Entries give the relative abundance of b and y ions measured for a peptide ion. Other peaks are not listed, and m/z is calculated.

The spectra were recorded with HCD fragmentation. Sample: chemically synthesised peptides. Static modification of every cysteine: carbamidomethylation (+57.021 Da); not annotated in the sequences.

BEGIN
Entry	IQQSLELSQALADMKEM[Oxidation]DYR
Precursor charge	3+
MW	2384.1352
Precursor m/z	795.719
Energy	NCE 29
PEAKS
* 175.12 -> 10 [y1]
* 242.15 -> 100 [b2]
* 338.18 -> 98 [y2]
* 370.21 -> 18 [b3]
* 457.24 -> 8 [b4]
* 552.23 -> 8 [y8 2+]
* 600.24 -> 8 [y4]
* 679.81 -> 5 [y11 2+]
* 699.37 -> 10 [b6]
* 729.29 -> 8 [y5]
* 743.84 -> 10 [y12 2+]
* 787.35 -> 38 [y13 2+]
* 843.89 -> 40 [y14 2+]
* 857.38 -> 12 [y6]
* 893.46 -> 5 [b16 2+]
* 908.42 -> 98 [y15 2+]
* 964.96 -> 30 [y16 2+]
* 988.42 -> 18 [y7]
* 1008.47 -> 62 [y17 2+]
* 1072.50 -> 92 [y18 2+]
* 1103.45 -> 22 [y8]
* 1174.49 -> 27 [y9]
* 1287.57 -> 20 [y10]
* 1358.61 -> 12 [y11]
* 1573.70 -> 15 [y13]
END

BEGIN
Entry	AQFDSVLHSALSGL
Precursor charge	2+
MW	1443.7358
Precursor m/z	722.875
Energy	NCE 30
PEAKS
* 132.10 -> 26 [y1]
* 189.12 -> 29 [y2]
* 200.10 -> 100 [b2]
* 276.16 -> 34 [y3]
* 347.17 -> 8 [b3]
* 389.24 -> 6 [y4]
* 462.20 -> 4 [b4]
* 493.24 -> 3 [b9 2+]
* 528.76 -> 6 [b10 2+]
* 547.31 -> 1 [y6]
* 549.23 -> 1 [b5]
* 585.30 -> 2 [b11 2+]
* 628.82 -> 2 [b12 2+]
* 648.30 -> 4 [b6]
* 657.33 -> 1 [b13 2+]
* 684.37 -> 18 [y7]
* 761.38 -> 1 [b7]
* 797.45 -> 13 [y8]
* 896.52 -> 5 [y9]
* 898.44 -> 6 [b8]
* 983.55 -> 11 [y10]
* 985.47 -> 6 [b9]
* 1056.51 -> 22 [b10]
* 1098.58 -> 19 [y11]
* 1169.59 -> 27 [b11]
* 1245.65 -> 46 [y12]
* 1256.63 -> 6 [b12]
* 1313.65 -> 3 [b13]
END

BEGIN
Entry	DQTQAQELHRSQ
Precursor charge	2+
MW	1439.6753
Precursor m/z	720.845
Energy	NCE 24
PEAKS
* 234.11 -> 12 [y2]
* 244.09 -> 32 [b2]
* 345.14 -> 12 [b3]
* 390.21 -> 74 [y3]
* 473.20 -> 12 [b4]
* 484.75 -> 4 [y8 2+]
* 527.27 -> 60 [y4]
* 544.24 -> 24 [b5]
* 548.78 -> 20 [y9 2+]
* 599.30 -> 76 [y10 2+]
* 604.29 -> 68 [b10 2+]
* 640.35 -> 30 [y5]
* 647.81 -> 64 [b11 2+]
* 663.33 -> 100 [y11 2+]
* 672.29 -> 8 [b6]
* 769.40 -> 30 [y6]
* 801.34 -> 14 [b7]
* 897.45 -> 30 [y7]
* 914.42 -> 16 [b8]
* 968.49 -> 44 [y8]
* 1051.48 -> 30 [b9]
* 1096.55 -> 10 [y9]
* 1197.60 -> 12 [y10]
* 1207.58 -> 8 [b10]
END

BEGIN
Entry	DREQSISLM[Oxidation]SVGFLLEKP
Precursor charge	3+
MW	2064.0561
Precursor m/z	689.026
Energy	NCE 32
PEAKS
* 116.07 -> 100 [y1]
* 187.11 -> 12 [y3 2+]
* 244.17 -> 60 [y2]
* 373.21 -> 19 [y3]
* 408.70 -> 20 [b7 2+]
* 486.29 -> 32 [y4]
* 529.24 -> 20 [b4]
* 538.76 -> 19 [b9 2+]
* 599.38 -> 22 [y5]
* 616.27 -> 35 [b5]
* 660.32 -> 16 [b12 2+]
* 729.35 -> 77 [b6]
* 746.44 -> 19 [y6]
* 790.39 -> 7 [b14 2+]
* 803.47 -> 69 [y7]
* 816.38 -> 69 [b7]
* 929.47 -> 67 [b8]
* 989.57 -> 26 [y9]
* 1076.50 -> 15 [b9]
* 1136.60 -> 13 [y10]
* 1163.54 -> 11 [b10]
* 1262.60 -> 9 [b11]
* 1319.63 -> 11 [b12]
END

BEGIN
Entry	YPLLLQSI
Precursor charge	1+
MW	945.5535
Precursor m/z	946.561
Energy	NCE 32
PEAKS
* 132.10 -> 4 [y1]
* 219.13 -> 3 [y2]
* 261.12 -> 56 [b2]
* 347.19 -> 8 [y3]
* 374.21 -> 100 [b3]
* 460.28 -> 4 [y4]
* 487.29 -> 81 [b4]
* 573.36 -> 3 [y5]
* 600.38 -> 31 [b5]
* 728.43 -> 16 [b6]
* 783.50 -> 5 [y7]
* 815.47 -> 5 [b7]
END

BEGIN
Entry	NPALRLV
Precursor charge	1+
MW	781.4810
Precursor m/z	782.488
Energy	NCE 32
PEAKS
* 212.10 -> 60 [b2]
* 231.17 -> 5 [y2]
* 283.14 -> 50 [b3]
* 387.27 -> 16 [y3]
* 396.22 -> 28 [b4]
* 500.36 -> 8 [y4]
* 552.33 -> 100 [b5]
* 571.39 -> 15 [y5]
* 665.41 -> 33 [b6]
* 668.45 -> 21 [y6]
END

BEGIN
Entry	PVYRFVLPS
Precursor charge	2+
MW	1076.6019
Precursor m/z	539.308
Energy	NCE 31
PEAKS
* 197.13 -> 4 [b2]
* 203.10 -> 100 [y2]
* 316.19 -> 6 [y3]
* 332.18 -> 4 [b5 2+]
* 381.72 -> 19 [b6 2+]
* 438.26 -> 9 [b7 2+]
* 486.79 -> 4 [b8 2+]
* 516.29 -> 2 [b4]
* 663.36 -> 4 [b5]
* 718.42 -> 1 [y6]
* 762.43 -> 25 [b6]
* 875.51 -> 81 [b7]
* 881.49 -> 14 [y7]
* 980.56 -> 4 [y8]
END

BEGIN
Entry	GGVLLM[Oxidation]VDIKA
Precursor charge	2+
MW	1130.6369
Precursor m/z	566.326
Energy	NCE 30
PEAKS
* 115.05 -> 1 [b2]
* 214.12 -> 100 [b3]
* 218.15 -> 53 [y2]
* 327.20 -> 37 [b4]
* 331.23 -> 31 [y3]
* 346.69 -> 3 [y6 2+]
* 403.23 -> 12 [y7 2+]
* 440.29 -> 9 [b5]
* 446.26 -> 19 [y4]
* 459.77 -> 20 [y8 2+]
* 509.30 -> 9 [y9 2+]
* 545.33 -> 26 [y5]
* 587.32 -> 7 [b6]
* 686.39 -> 5 [b7]
* 692.36 -> 68 [y6]
* 801.42 -> 8 [b8]
* 805.45 -> 96 [y7]
* 914.50 -> 3 [b9]
* 918.53 -> 49 [y8]
END

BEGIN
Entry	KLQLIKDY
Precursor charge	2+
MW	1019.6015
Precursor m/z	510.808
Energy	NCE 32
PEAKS
* 182.08 -> 67 [y1]
* 242.19 -> 42 [b2]
* 297.11 -> 64 [y2]
* 370.24 -> 22 [b3]
* 420.27 -> 67 [b7 2+]
* 425.20 -> 100 [y3]
* 483.33 -> 42 [b4]
* 538.29 -> 33 [y4]
* 596.41 -> 61 [b5]
* 651.37 -> 22 [y5]
* 724.51 -> 19 [b6]
* 779.43 -> 28 [y6]
* 839.53 -> 8 [b7]
* 892.51 -> 22 [y7]
END